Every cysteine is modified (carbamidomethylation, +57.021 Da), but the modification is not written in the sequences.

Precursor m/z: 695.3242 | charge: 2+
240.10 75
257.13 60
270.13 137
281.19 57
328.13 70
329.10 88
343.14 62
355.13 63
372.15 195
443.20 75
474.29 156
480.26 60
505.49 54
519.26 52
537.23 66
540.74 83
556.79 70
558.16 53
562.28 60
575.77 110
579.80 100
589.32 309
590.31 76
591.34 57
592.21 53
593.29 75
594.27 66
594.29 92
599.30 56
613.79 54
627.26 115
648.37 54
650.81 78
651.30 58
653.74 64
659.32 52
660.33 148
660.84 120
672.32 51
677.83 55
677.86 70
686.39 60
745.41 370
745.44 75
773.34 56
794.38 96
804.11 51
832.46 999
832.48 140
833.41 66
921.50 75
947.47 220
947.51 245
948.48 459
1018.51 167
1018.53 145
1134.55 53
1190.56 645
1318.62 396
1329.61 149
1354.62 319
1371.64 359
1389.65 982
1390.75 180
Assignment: AQGDADSGVDRLW
Assignment confidence: near certain
Modified residues: none | Chemical formula: C58H88N18O22 | Calculated mass: 1388.6321 Da | Mass error: +1.3 ppm | Share of listed intensity explained: 52% | Cleavages seen: 10 of 12 | Observed mass: 1388.634 Da
Ion assignments:
240.10 b3-NH3
257.13 b3
355.13 b4-NH3
372.15 b4
443.20 b5
474.29 y3
589.32 y4
593.29 b12²⁺
627.26 b7-H2O
650.81 y12-H2O²⁺
651.30 y12-NH3²⁺
745.41 y6
832.46 y7
947.47 y8
1018.51 y9
1190.56 y11
1318.62 y12
1389.65 parent

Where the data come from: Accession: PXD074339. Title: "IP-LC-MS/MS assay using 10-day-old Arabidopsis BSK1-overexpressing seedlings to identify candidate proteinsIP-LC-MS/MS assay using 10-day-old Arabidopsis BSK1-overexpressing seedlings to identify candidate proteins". The biological source of the sample is Arabidopsis thaliana. Conditions of this sample: material: seedlings; time: 10 days; extract: anti-GFP immunoprecipitation. The protease here was trypsin. Instrument: timsTOF Pro; fragmentation: CID.